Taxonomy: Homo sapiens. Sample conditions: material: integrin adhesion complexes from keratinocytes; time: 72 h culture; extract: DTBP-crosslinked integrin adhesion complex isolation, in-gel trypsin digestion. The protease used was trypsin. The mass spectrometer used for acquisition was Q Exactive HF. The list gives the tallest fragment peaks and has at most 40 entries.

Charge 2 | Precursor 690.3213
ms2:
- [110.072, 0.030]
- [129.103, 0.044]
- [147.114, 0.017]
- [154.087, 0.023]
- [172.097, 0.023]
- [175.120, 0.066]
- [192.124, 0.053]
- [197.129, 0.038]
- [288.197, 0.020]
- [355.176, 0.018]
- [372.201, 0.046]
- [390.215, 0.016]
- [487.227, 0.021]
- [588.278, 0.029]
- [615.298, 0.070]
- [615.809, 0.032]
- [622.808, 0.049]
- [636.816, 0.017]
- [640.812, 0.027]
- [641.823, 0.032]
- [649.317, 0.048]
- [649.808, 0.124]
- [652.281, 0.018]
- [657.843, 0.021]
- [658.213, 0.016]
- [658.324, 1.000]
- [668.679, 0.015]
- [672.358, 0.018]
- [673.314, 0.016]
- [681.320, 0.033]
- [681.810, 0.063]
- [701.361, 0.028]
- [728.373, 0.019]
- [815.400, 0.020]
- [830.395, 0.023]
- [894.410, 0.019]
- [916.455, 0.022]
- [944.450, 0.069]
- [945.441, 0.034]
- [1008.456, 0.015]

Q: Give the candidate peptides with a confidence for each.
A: NTRNEISEM(ox)NR
Confidence: 99%

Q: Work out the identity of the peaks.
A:
parent-CH4SO^2: 658.324
b5: 615.298
b8: 944.450
y1: 175.120
parent-NH3^2: 681.810
b3: 372.201
parent-H2O^2: 681.320
y5-CH4SO: 588.278
y6-CH4SO: 701.361
a8: 916.455
b7: 815.400
y7: 894.410
b6: 728.373
b3-NH3: 355.176
y5: 652.281
y8: 1008.456